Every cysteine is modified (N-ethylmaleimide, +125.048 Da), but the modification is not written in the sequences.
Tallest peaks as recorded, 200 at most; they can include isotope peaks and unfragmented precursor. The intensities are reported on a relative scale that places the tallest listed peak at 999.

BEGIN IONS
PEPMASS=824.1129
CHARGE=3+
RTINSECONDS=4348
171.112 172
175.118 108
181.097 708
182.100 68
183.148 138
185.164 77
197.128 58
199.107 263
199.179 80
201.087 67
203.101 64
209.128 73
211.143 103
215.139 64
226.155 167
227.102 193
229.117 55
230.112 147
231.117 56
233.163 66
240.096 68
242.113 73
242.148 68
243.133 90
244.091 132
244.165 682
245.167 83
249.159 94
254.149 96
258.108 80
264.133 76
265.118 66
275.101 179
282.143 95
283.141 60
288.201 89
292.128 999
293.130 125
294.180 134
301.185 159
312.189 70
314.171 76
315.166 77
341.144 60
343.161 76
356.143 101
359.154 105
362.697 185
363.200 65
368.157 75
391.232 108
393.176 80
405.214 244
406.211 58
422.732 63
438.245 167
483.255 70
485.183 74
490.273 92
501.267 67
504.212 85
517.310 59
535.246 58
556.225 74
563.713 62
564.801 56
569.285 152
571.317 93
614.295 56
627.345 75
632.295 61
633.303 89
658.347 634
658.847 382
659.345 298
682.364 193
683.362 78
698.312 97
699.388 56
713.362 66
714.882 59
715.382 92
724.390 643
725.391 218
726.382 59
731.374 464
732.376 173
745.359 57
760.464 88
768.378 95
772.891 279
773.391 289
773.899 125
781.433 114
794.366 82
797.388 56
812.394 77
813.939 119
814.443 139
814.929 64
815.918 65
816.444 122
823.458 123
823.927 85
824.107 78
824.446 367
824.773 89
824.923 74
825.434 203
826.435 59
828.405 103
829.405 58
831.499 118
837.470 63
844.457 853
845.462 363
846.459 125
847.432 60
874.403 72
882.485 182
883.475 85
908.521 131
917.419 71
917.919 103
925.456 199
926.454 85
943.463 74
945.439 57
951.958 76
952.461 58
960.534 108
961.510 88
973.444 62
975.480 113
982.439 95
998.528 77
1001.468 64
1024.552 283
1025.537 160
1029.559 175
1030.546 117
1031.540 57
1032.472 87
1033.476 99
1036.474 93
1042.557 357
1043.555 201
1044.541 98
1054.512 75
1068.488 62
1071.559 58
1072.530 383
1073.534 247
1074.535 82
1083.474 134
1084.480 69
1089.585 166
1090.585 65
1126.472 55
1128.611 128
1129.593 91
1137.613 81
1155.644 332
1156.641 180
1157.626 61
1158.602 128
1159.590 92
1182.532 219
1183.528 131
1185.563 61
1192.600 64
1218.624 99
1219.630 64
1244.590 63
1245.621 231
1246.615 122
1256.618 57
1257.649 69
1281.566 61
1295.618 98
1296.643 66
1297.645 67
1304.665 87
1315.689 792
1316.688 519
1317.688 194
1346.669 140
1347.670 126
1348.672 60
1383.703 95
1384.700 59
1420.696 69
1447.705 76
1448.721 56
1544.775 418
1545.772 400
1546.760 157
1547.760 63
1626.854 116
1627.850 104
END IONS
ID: KGESVMVLPTLPEEEAKQLFPK
Assignment confidence: 99%
Also possible: nothing close
PTMs: none
Monoisotopic mass: 2469.3189 Da
Matched intensity: 36%
Taxon: Rattus norvegicus
Order not shown by the fragments: K1-E3, S4-V5, P9-T10, K17-L19, P21-K22
Peak labels:
226.155 → y2-H2O
244.165 → y2
245.167 → y2 isotope
294.180 → int LPT-H2O
312.189 → int LPT
315.166 → b3
356.143 → int PEE
391.232 → y3
422.732 → b8++
483.255 → b5-H2O
485.183 → int PEEE
501.267 → b5
517.310 → int KQLF
556.225 → int PEEEA
614.295 → b6-H2O
632.295 → b6
658.347 → y11++
658.847 → y11++ isotope
659.345 → y11++ 2nd isotope
682.364 → b13-H2O++
713.362 → b7-H2O
714.882 → y12++
715.382 → y12++ isotope
731.374 → b7
732.376 → b7 isotope
760.464 → y6
813.939 → y14++
814.443 → y14++ isotope
824.107 → parent+++
831.499 → y7
844.457 → b8
845.462 → b8 isotope
846.459 → b8 2nd isotope
847.432 → b16-NH3++
960.534 → y8
975.480 → b18-NH3++
1024.552 → b10-H2O
1025.537 → b10-NH3
1042.557 → b10
1043.555 → b10 isotope
1089.585 → y9
1090.585 → y9 isotope
1137.613 → b11-H2O
1155.644 → b11
1156.641 → b11 isotope
1218.624 → y10
1219.630 → y10 isotope
1315.689 → y11
1316.688 → y11 isotope
1317.688 → y11 2nd isotope
1626.854 → y14
1627.850 → y14 isotope
Looks chimeric with: YQLYTGAEPTTSEFTVLMHGPK/3 at m/z 824.07, with b2 292.128, y3 301.185, b3 405.214, y4 438.245, y5 569.285, y7 781.433, y8 882.485, y9 1029.559, y11 1245.621, y12 1346.669, y14 1544.775

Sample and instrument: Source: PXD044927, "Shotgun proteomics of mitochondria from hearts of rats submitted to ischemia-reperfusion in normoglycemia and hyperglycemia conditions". Source organism: Rattus norvegicus. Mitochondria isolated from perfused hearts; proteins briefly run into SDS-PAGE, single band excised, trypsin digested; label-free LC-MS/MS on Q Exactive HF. Conditions of this sample: material: cardiac mitochondria; treatment: ex vivo ischemia-reperfusion; medium: hyperglycemic Krebs-Henseleit buffer. Enzymatic digestion was performed using trypsin. Mass spectrometer used: Q Exactive HF.